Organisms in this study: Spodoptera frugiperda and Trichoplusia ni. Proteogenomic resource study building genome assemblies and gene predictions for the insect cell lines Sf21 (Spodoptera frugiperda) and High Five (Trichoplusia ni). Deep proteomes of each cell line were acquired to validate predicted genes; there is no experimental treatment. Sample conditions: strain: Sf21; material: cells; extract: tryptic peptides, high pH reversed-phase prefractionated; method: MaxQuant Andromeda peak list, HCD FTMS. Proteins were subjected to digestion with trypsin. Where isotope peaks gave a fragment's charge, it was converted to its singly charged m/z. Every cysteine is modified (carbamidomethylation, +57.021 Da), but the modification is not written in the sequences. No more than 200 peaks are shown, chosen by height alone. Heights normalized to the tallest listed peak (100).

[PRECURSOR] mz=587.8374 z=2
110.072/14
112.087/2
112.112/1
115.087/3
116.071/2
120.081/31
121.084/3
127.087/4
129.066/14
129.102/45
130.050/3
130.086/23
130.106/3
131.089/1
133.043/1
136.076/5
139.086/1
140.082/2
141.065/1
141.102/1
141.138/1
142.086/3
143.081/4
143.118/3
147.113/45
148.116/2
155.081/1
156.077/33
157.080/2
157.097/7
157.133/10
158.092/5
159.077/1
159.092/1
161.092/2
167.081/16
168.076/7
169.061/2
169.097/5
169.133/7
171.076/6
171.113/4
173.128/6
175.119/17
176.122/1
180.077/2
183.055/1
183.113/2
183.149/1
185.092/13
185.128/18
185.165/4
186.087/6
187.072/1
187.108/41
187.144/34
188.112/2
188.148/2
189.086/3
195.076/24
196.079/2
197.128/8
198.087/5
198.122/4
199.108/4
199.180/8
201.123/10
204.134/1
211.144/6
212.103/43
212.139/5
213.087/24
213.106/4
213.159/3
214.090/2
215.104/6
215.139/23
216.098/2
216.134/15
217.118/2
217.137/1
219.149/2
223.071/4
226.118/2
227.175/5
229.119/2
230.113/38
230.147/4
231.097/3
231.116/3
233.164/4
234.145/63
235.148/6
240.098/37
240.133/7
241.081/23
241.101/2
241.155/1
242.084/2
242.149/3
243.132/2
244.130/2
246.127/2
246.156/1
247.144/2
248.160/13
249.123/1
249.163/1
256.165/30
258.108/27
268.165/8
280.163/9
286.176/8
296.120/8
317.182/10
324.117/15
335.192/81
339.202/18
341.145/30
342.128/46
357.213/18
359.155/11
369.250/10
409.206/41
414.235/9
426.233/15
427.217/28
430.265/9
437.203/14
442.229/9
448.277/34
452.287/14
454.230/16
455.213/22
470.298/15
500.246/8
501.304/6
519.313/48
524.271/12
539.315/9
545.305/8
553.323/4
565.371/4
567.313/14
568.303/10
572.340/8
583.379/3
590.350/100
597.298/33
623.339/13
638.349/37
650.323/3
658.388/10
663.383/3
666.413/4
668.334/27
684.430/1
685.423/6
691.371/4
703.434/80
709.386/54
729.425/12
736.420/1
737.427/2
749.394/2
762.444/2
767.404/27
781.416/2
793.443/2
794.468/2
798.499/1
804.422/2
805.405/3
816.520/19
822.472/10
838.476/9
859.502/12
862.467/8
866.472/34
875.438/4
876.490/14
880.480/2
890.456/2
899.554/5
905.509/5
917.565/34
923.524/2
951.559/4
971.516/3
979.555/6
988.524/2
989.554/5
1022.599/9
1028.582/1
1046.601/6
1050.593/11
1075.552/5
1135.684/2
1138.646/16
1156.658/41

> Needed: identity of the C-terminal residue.
Residue: lysine (K).

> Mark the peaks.
115.087 is internal AA-CO, 129.102 is y1-H2O, 130.086 is y1-NH3, 130.106 is y1-H2O iso1, 131.089 is y1-NH3 iso1, 143.081 is internal AA, 147.113 is y1, 148.116 is y1 iso1, 157.133 is internal LA-CO, 161.092 is internal TS-CO, 171.076 is internal TS-H2O, 185.128 is internal LA, 187.144 is internal TL-CO, 188.148 is internal TL-CO iso1, 189.086 is internal TS, 197.128 is internal TL-H2O, 199.180 is internal LL-CO, 213.087 is internal ET-H2O, 214.090 is internal ET-H2O iso1, 215.139 is internal TL, 216.134 is y2-H2O, 217.118 is y2-NH3, 217.137 is y2-H2O iso1, 227.175 is internal LL, 230.113 is a2, 231.097 is internal ET, 231.116 is a2 iso1, 234.145 is y2, 235.148 is y2 iso1, 240.098 is b2-H2O, 241.081 is b2-NH3, 241.101 is b2-H2O iso1, 242.084 is b2-NH3 iso1, 256.165 is internal LAA, 258.108 is b2, 268.165 is internal ALT-H2O, 286.176 is internal ALT, 317.182 is y3-H2O, 335.192 is y3, 341.145 is b3-H2O, 342.128 is b3-NH3, 357.213 is internal AALT, 359.155 is b3, 369.250 is internal LLAA, 430.265 is y4-H2O, 448.277 is y4, 454.230 is b4-H2O, 455.213 is b4-NH3, 501.304 is y5-H2O, 519.313 is y5, 567.313 is b5-H2O, 572.340 is y6-H2O, 590.350 is y6, 638.349 is b6-H2O, 685.423 is y7-H2O, 703.434 is y7, 709.386 is b7-H2O, 816.520 is y8, 822.472 is b8-H2O, 899.554 is y9-H2O, 917.565 is y9, 923.524 is b9-H2O, 1046.601 is y10

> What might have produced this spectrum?
QETLLAALTSK (99%)

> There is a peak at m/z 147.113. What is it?
The ion y1 gives the peak at m/z 147.113; it corresponds to the last residue (K), charge 1+.

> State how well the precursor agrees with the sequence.
Compared with the calculated m/z (587.8375), the error amounts to -0.2 ppm.

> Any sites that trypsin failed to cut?
The peptide contains none.